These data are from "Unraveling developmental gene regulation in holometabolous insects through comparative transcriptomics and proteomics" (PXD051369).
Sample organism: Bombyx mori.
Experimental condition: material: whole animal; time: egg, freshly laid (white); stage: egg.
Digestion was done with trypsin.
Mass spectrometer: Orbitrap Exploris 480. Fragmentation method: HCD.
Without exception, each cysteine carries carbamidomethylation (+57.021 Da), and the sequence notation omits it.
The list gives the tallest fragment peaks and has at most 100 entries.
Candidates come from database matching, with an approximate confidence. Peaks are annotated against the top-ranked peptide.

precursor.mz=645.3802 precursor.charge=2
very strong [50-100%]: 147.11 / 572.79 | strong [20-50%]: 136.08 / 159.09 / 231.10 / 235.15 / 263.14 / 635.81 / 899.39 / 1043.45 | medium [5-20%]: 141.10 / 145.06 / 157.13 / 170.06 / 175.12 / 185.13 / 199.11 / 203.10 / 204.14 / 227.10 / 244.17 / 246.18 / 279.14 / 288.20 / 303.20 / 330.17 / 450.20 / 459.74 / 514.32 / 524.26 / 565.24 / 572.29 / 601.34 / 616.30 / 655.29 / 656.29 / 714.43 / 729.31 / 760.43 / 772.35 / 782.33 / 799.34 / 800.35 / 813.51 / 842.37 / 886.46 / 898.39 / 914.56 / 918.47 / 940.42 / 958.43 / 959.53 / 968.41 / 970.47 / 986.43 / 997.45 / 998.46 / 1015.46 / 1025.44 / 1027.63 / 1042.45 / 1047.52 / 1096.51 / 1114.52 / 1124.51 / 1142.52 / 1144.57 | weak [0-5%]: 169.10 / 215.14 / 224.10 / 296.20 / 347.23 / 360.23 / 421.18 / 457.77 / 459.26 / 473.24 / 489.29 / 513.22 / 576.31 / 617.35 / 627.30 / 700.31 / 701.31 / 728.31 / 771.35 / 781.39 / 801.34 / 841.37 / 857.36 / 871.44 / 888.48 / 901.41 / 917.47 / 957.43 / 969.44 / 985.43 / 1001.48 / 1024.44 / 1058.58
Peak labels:
mz,ion
147.11,y1
244.17,y2
473.24,y4
601.34,y5
714.43,y6
457.77,y8^2
1027.63,y9
514.32,y9^2
263.14,b2
235.15,a2
136.08,immonium Y
ID: YVLTVLKDNPK
Confidence in the match: 98%
Other candidates: -
PTMs: none; Chemical formula: C60H100N14O17; Error: +5.2 ppm; Share of listed intensity explained: 23%; Backbone bonds with an ion: 7 of 10; From protein: Short-chain dehydrogenase/reductase (BmSDR1, D4Q9I1); Species: Bombyx mori